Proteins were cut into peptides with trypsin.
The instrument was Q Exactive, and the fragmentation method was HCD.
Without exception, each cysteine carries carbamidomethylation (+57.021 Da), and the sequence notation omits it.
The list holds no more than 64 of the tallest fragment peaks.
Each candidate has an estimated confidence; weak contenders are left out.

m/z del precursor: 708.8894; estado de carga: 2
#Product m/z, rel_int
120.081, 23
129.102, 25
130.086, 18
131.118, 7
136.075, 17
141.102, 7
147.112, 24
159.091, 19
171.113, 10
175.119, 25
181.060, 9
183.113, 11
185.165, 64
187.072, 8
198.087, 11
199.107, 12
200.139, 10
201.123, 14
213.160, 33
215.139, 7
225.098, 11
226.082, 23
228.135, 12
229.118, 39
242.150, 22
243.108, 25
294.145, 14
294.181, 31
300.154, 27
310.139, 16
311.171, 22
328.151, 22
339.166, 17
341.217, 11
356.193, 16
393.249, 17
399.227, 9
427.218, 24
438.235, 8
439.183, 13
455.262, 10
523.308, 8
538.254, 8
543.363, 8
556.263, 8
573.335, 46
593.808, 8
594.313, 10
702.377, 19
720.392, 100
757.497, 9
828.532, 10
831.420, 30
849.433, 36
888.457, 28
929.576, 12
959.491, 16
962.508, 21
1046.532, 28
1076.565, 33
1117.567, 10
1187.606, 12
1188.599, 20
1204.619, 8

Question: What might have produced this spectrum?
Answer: VLQNIEPTEVFK [0.99]

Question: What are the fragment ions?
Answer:
ion	m/z
imm. F	120.081
y1-H2O	129.102
y1-NH3	130.086
y1	147.112
int PT-CO	171.113
a2	185.165
int PT	199.107
int NI-CO	200.139
int EV-CO	201.123
b2	213.160
int NI	228.135
int EV	229.118
int LQ	242.150
int QN	243.108
y2	294.181
int EPT-H2O	310.139
int EPT	328.151
b3	341.217
int LQN	356.193
y3	393.249
int PTEV	427.218
b4-NH3	438.235
b4	455.262
y10-H2O^2	593.808
y10-H2O^2 M+1	594.313
y6-H2O	702.377
y6	720.392
y7-H2O	831.420
y7	849.433
y8	962.508
y9	1076.565
y10	1204.619

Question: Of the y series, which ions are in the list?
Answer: y1, y2, y3, y6, y7, y8, y9 and y10.